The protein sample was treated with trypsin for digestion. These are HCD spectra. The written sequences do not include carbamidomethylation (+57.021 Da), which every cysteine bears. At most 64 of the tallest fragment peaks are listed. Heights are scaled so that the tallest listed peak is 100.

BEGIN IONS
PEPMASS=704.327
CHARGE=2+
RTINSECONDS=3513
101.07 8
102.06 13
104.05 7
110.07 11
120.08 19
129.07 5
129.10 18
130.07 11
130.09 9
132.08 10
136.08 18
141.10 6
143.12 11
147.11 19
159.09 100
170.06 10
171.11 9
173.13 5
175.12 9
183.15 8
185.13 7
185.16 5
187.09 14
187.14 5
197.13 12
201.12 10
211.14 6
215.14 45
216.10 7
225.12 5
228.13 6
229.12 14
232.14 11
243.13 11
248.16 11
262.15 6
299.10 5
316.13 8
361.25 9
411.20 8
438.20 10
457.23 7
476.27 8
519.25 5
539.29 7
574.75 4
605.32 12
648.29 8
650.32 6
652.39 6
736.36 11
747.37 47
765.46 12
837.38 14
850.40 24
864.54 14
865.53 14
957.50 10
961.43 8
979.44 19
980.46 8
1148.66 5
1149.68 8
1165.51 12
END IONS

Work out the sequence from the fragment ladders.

Given a precursor m/z of 704.327 and a charge of 2+, the neutral mass equals 1406.639 Da.

Start at 19.018 (water plus a proton) and follow the y series from the C-terminus:
y1 147.11: +128.09 = K
y2 248.16: +101.05 = T
y3 361.25: +113.09 = L/I
y4 476.27: +115.02 = D
y5 605.32: +129.05 = E
y6 736.36: +131.04 = M
y7 850.40: +114.04 = N
y8 979.44: +129.04 = E
y9 1165.51: +186.07 = W
From: last y ion; to: whole peptide (MH+); difference: 242.14 = a gap that may be E + L/I, or K + N (this step gives no order)

Sequence with mass gaps: [gap 242.14]WENMEDLTK. Leu and Ile weigh the same, so both are written L.

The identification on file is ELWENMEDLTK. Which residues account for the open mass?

Gap 242.14 -> EL (242.127)
Peptide mass: 1406.639 Da (calculated).

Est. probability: 99%
Fragment annotation: 159.09 [W immonium], 215.14 [a2], 850.40 [y7], 979.44 [y8], 147.11 [y1], 129.10 [y1-18], 229.12 [internal-DL], 102.06 [a1], 1165.51 [y9], 605.32 [y5], 248.16 [y2], 736.36 [y6], 243.13 [b2], 201.12 [internal-DL-28], 130.09 [y1-17], 361.25 [y3], 316.13 [internal-WE], 411.20 [b3-18], 961.43 [y8-18], 476.27 [y4], 104.05 [M immonium], 225.12 [b2-18], 574.75 [y9-17^2]
Probably mixed in: LGRPDILVVAGGVIPPQDYK [z=3] - 171.11 [b2], 539.29 [b5], 650.32 [y5], 747.37 [y6], 765.46 [b7], 864.54 [b8]